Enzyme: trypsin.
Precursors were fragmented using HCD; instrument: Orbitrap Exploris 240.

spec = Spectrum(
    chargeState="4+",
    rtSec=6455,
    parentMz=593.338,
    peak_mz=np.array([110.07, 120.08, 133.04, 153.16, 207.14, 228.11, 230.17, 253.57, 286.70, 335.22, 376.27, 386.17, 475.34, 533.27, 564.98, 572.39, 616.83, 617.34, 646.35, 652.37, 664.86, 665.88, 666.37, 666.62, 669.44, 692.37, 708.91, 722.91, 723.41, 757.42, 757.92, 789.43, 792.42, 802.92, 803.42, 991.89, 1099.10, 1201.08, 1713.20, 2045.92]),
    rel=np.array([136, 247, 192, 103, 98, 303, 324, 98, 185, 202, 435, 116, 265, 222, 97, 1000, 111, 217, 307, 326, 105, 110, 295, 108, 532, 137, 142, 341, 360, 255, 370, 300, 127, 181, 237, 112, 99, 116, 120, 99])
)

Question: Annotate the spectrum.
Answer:
| m/z | ion |
|---|---|
| 376.27 | y(1) +K[TMT6plex] |
| 475.34 | y(2) +V |
| 572.39 | y(3) +P |
| 286.70 | y(3)++ |
| 669.44 | y(4) +P |
| 335.22 | y(4)++ |
| 692.37 | b(4) |
| 616.83 | b(9)++ |
| 666.37 | b(10)++ +V |
| 722.91 | b(11)++ +L |
| 802.92 | b(12)++ +C[Carbamidomethyl] |
| 120.08 | Imm-F |
| 133.04 | Imm-C(cam) |
| 230.17 | intact tag |
| 723.41 | b(11)++ isotope |
| 803.42 | b(12)++ isotope |

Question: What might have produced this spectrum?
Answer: {"[TMT6plex]-TVFDEAIRAVLC[Carbamidomethyl]PPPVK[TMT6plex]": "99%"}